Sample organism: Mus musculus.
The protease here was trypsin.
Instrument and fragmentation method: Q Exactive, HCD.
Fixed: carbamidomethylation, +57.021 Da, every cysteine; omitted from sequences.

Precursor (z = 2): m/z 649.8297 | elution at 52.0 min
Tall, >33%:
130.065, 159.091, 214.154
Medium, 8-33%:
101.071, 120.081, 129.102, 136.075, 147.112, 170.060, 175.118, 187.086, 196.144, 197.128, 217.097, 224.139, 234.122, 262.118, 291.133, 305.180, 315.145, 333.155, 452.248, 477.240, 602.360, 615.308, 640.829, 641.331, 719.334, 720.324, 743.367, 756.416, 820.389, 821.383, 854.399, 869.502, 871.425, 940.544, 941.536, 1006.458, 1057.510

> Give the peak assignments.
a1 101.071
immonium F 120.081
y1-H2O 129.102
immonium Y 136.075
y1 147.112
immonium W 159.091
a2 214.154
b2-H2O 224.139
y3 305.180
int WQ 315.145
y4 452.248
y5 615.308
y6 743.367
y7-NH3 854.399
y7 871.425
y8 1057.510

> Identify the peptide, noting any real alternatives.
* QIWQQYFSAK [0.99]